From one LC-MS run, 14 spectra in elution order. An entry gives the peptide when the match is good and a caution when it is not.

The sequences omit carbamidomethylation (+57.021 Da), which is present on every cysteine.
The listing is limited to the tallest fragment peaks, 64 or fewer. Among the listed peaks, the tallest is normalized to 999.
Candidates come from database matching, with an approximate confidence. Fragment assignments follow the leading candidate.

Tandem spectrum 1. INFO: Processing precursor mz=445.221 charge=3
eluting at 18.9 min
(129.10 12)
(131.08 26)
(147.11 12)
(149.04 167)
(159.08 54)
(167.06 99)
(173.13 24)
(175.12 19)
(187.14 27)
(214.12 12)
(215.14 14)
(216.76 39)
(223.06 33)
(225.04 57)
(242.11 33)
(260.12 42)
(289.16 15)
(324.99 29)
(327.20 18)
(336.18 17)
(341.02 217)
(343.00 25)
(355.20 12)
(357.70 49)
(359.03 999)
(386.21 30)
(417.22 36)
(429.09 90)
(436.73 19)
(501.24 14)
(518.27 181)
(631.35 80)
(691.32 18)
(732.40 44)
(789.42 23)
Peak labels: none
Likeliest peptide: unknown

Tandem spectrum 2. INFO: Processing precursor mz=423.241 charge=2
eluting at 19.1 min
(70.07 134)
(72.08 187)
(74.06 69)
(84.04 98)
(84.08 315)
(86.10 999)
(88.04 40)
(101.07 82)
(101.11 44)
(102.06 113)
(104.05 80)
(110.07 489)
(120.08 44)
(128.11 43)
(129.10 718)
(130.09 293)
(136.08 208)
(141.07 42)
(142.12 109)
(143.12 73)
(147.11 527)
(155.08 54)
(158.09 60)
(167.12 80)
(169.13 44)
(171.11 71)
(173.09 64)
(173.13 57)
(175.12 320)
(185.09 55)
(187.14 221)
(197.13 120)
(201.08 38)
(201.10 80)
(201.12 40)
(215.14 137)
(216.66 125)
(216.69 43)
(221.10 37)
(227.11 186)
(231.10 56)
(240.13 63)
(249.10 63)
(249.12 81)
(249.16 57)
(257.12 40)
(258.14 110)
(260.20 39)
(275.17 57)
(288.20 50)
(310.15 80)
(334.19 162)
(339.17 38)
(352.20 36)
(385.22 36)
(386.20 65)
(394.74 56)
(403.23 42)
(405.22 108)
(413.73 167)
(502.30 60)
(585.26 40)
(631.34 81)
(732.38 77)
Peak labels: imm(L/I) = 86.10; y1-H2O = 129.10; y1 = 147.11; imm(K-NH3) = 84.08; y1-NH3 = 130.09; a2 = 187.14; imm(V) = 72.08; b2 = 215.14; b2-H2O = 197.13; imm(E) = 102.06; y2-NH3 = 258.14; imm(E-H2O) = 84.04; imm(Q) = 101.07; y5 = 631.34; y6 = 732.38; imm(T) = 74.06; y3-NH3 = 386.20; y4 = 502.30; y2 = 275.17; imm(K) = 101.11; y3 = 403.23; y3-H2O = 385.22
Likeliest peptide: ITEVQQK (prob. 90%)

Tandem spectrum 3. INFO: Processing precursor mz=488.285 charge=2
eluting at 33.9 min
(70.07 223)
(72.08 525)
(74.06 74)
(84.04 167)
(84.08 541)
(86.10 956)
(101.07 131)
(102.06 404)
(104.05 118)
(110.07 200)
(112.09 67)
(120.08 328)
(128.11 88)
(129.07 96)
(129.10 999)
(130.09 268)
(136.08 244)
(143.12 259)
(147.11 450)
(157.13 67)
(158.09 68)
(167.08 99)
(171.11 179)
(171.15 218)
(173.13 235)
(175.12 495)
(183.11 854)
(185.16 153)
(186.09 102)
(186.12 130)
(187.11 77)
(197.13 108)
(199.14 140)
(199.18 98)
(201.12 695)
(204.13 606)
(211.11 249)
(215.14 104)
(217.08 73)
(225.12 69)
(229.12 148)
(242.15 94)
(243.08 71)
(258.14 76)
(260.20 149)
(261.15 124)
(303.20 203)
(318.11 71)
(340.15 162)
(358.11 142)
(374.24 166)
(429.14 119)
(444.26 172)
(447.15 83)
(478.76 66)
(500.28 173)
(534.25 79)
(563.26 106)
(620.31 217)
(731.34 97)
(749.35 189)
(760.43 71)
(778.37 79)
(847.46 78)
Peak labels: imm(L/I) = 86.10; imm(K-NH3) = 84.08; imm(V) = 72.08; y1 = 175.12; imm(E) = 102.06; imm(F) = 120.08; imm(P) = 70.07; y4 = 500.28; imm(E-H2O) = 84.04; y7 = 847.46; y6 = 760.43; y1-NH3 = 158.09; imm(R-NH3) = 112.09
Likeliest peptide: KSFIPVER (prob. 65%) / none of these (prob. 35%)
Likely co-fragmented peptide: EVEMDAVGK, charge 2, m/z 489.23; its peaks: y1 = 147.11; y2 = 204.13; b2 = 229.12; y3 = 303.20; y4 = 374.24; y6 = 620.31; y7 = 749.35

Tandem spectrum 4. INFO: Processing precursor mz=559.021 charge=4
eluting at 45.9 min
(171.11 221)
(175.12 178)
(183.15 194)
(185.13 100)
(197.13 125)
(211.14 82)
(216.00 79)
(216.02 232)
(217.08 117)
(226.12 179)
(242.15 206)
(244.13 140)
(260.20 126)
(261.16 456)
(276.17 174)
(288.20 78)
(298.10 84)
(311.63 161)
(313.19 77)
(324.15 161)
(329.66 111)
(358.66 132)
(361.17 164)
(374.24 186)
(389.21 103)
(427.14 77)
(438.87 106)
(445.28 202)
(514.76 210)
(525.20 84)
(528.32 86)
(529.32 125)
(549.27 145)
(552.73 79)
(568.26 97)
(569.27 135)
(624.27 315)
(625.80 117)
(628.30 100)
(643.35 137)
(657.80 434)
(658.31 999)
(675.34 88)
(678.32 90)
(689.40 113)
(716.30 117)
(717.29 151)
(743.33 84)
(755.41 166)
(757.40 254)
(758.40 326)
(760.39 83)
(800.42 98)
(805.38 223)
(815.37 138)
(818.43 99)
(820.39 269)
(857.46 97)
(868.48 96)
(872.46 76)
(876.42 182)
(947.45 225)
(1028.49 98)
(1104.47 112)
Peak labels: y11 2+ = 657.80; b6 = 624.27; b8 = 820.39; y14 2+ = 805.38; b7 2+ = 361.17; y2-H2O = 244.13; y11-CH4SO 2+ = 625.80; y9 = 1104.47; y11 3+ = 438.87; y5 = 628.30; b5 = 525.20; y6 = 743.33; y9 2+ = 552.73
Likeliest peptide: GSQHDVPVVPLDM[+15.9949]VDHQTDK (prob. 90%)

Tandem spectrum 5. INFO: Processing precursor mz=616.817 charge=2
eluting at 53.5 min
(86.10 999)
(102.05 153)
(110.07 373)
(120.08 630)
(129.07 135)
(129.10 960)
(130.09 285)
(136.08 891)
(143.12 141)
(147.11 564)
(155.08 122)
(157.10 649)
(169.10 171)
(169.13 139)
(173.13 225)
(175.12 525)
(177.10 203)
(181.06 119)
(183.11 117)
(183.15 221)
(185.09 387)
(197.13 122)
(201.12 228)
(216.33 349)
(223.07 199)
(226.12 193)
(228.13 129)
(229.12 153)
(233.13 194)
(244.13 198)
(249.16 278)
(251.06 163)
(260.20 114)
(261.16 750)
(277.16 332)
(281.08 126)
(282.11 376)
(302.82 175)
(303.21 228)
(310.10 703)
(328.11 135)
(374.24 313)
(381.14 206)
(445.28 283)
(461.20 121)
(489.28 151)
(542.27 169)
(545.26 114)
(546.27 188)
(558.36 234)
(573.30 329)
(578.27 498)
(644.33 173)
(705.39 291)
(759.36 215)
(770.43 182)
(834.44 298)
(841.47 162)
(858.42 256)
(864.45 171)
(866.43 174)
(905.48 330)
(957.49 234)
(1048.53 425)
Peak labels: none
Likeliest peptide: unidentified

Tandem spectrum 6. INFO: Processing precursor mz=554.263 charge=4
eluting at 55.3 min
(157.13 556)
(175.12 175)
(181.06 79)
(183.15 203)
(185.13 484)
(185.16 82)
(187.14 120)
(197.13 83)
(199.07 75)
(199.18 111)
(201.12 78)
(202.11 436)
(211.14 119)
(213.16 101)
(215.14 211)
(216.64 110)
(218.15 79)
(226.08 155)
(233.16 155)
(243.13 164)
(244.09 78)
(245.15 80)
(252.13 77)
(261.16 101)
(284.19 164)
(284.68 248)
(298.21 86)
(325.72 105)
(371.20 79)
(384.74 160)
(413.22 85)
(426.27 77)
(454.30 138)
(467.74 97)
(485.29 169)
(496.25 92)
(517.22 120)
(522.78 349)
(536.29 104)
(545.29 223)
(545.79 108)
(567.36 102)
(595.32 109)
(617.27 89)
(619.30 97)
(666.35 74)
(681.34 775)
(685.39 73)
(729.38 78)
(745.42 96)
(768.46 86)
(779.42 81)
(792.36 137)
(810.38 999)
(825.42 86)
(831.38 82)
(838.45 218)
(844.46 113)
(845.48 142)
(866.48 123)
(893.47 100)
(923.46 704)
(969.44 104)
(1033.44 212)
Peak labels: y9 = 1033.44; b2-H2O = 226.08; y9 2+ = 517.22; y9-CH4SO = 969.44; y5 = 617.27; y3 = 371.20; b2 = 244.09
Likeliest peptide: ENPLVNYTHLPTAM[+15.9949]MDHSK (prob. 80%) / ENPLVNYTHLPTAMM[+15.9949]DHSK (prob. 5%)
Same sequence; the site is what is uncertain.
Likely co-fragmented peptide: ALIEGQFMAK, charge 2, m/z 554.30; its peaks: b2 = 185.13; y2 = 218.15; b3 = 298.21; y6 = 681.34; y7 = 810.38; y8 = 923.46

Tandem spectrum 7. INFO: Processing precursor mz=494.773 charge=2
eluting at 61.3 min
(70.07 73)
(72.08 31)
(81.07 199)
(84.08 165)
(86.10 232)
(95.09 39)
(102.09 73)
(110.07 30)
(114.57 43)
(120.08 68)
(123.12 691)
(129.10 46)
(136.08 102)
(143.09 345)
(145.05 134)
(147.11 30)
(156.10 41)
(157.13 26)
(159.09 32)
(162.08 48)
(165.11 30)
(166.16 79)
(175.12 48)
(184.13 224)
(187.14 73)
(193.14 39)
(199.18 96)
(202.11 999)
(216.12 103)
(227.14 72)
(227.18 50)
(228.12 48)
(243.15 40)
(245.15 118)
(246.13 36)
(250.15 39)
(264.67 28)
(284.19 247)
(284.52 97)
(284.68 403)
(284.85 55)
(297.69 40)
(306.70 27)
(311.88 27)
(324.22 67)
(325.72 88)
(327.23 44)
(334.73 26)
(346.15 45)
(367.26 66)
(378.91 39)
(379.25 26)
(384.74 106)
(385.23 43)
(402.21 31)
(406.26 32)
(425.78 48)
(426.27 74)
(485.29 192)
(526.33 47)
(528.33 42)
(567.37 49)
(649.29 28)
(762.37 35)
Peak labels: none
Likeliest peptide: no peptide assigned

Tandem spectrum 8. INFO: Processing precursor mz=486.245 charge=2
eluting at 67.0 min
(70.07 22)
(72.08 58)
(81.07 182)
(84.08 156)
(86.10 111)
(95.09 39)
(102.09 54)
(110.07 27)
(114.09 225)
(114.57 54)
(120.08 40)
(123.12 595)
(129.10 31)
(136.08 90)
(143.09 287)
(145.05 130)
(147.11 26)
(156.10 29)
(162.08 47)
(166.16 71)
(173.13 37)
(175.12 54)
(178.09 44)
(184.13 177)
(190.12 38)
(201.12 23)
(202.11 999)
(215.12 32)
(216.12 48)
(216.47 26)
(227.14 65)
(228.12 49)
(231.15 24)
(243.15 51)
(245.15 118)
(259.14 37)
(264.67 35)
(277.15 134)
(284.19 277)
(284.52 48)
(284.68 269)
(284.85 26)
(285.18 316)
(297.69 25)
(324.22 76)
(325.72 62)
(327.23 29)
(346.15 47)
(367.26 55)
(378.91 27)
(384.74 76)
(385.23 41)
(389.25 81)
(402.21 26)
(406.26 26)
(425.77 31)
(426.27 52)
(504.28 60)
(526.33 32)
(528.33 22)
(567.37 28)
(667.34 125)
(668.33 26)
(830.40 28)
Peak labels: none
Likeliest peptide: no reliable match

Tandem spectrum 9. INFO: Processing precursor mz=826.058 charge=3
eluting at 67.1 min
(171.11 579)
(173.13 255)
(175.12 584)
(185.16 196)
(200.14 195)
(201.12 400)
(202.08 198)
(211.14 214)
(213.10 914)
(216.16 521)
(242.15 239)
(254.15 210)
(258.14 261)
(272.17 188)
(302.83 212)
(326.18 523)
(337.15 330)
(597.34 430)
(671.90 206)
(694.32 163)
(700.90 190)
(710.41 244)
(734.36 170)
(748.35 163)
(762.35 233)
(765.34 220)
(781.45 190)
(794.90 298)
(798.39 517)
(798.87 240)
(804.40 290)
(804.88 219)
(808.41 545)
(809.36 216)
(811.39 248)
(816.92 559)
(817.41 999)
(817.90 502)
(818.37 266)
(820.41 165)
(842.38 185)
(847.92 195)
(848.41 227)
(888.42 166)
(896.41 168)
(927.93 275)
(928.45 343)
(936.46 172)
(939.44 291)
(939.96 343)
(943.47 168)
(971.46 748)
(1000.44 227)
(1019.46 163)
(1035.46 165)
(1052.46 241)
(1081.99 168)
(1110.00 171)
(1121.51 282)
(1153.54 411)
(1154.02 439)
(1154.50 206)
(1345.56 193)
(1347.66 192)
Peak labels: none
Likeliest peptide: none found

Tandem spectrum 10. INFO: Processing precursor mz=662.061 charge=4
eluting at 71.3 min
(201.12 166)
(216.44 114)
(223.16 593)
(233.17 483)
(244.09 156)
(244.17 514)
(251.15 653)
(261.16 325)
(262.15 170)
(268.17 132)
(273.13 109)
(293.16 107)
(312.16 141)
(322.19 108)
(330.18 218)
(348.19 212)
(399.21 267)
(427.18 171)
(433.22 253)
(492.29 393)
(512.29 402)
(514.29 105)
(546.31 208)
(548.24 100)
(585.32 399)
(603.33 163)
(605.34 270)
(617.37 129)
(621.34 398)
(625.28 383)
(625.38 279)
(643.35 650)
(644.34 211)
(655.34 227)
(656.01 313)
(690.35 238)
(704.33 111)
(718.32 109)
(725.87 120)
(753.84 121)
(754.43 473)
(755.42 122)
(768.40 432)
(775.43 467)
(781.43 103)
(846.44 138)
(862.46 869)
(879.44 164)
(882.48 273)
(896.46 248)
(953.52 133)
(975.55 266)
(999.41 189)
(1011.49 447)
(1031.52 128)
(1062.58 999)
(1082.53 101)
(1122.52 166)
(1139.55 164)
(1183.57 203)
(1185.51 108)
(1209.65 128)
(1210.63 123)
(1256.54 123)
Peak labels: b2 = 251.15; a2 = 223.16; y8 = 1011.49; y6 = 768.40; y5 = 621.34; y4 = 492.29; b11 2+ = 625.28; y7 = 896.46; y9-NH3 = 1122.52; y9 = 1139.55; y7-NH3 = 879.44; y5-H2O = 603.33; b13 2+ = 753.84; b12 2+ = 718.32; y2 = 322.19
Likeliest peptide: HIPSSM[+15.9949]EHSVQWAQDQFEGLFR (prob. 90%)
Likely co-fragmented peptide: IFSLSGTLETVR, charge 2, m/z 661.87; its peaks: b2 = 261.16; b3 = 348.19; y7 = 775.43; y8 = 862.46; y9 = 975.55; y10 = 1062.58; y11 = 1209.65

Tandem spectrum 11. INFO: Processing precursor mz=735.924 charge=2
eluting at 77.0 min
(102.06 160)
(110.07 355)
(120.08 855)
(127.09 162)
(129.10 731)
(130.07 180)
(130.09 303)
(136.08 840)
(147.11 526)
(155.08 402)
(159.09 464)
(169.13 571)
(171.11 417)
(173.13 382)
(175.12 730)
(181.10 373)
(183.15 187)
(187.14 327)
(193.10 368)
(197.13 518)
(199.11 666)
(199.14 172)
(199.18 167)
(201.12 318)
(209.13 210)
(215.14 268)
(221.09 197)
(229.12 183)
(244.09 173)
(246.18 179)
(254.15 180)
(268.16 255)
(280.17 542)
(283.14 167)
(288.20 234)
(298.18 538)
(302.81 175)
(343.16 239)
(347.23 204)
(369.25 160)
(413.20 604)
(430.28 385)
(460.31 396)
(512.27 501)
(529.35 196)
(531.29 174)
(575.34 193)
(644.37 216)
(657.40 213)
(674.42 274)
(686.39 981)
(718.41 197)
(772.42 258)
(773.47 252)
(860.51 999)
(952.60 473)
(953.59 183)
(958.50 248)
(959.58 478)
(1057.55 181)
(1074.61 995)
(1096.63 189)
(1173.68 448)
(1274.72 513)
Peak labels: none
Likeliest peptide: none found

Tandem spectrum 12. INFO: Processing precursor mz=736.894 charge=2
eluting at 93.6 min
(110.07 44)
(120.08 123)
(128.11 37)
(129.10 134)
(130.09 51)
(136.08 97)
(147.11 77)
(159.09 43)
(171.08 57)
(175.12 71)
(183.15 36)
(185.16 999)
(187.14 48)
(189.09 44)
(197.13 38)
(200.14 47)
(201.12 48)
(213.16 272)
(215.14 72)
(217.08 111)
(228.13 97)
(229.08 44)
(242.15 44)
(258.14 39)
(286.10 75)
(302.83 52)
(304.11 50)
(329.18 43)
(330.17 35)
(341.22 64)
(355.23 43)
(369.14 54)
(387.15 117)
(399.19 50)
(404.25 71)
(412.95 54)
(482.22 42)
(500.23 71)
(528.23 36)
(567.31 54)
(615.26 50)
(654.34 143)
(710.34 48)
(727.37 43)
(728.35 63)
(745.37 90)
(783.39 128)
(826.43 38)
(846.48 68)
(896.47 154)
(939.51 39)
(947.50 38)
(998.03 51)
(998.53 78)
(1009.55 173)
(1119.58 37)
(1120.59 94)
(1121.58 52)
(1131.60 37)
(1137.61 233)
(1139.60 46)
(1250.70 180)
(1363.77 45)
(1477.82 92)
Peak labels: none
Likeliest peptide: no confident match
Part of the spectrum fits: VITDSTLNLIQLLESYKEK, charge 3, m/z 736.41; its peaks: y1 = 147.11; b2 = 213.16; y3 = 404.25; y4 = 567.31; y5 = 654.34; y6 = 783.39; y7 = 896.47; y8 = 1009.55; y9 = 1137.61; y10 = 1250.70; y12 = 1477.82

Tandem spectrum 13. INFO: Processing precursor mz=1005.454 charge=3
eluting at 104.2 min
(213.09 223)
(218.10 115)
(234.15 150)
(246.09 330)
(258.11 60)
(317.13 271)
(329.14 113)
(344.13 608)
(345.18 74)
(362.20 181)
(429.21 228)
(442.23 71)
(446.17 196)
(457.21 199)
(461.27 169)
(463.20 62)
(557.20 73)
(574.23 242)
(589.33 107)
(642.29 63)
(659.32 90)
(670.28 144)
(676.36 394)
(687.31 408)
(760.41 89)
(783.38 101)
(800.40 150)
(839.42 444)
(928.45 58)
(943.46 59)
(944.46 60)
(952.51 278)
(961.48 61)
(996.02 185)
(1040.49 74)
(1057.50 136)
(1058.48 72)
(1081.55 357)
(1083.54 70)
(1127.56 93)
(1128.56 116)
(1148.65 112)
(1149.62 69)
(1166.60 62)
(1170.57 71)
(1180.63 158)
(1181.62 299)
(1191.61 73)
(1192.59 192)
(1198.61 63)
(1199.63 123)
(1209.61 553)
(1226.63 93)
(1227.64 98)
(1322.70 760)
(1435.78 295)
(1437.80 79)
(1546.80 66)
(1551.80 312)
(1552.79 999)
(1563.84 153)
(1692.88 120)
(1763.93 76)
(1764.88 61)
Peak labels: none
Likeliest peptide: no confident match
Part of the spectrum fits: NMAEQIIQEIYSQVQSK, charge 2, m/z 1005.01; its peaks: y2 = 234.15; b2 = 246.09; b3 = 317.13; y3 = 362.20; b4 = 446.17; y4 = 461.27; b5 = 574.23; y5 = 589.33; y6 = 676.36; b6 = 687.31; b7 = 800.40; y7 = 839.42; y8 = 952.51; b9 = 1057.50; y9 = 1081.55; y10 = 1209.61; y11 = 1322.70; y12 = 1435.78; y13 = 1563.84; y14 = 1692.88

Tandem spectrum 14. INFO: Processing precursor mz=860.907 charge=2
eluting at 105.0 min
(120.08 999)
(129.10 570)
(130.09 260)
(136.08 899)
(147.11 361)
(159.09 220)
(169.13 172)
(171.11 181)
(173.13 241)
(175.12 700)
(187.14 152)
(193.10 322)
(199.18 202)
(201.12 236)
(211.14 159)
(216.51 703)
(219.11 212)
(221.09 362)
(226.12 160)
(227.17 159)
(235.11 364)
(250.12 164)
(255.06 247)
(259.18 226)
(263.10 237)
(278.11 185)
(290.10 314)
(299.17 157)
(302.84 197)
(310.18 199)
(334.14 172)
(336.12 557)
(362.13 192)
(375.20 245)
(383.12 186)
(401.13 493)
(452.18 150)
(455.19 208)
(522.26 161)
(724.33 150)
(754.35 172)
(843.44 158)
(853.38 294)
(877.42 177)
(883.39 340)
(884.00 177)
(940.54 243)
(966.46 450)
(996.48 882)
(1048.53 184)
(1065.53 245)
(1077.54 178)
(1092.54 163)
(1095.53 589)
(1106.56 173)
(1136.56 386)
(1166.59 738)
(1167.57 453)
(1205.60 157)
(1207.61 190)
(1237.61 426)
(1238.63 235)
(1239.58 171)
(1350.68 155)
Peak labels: none
Likeliest peptide: not identified

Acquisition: Sample from Mus musculus. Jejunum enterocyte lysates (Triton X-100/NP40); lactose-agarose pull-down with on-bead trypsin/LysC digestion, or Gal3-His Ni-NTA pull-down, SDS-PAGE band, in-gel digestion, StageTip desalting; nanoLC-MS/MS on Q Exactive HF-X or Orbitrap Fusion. Sample conditions: strain: C57BL/6; material: jejunum enterocytes. Protein cleavage by trypsin. Which fragmentation method? HCD.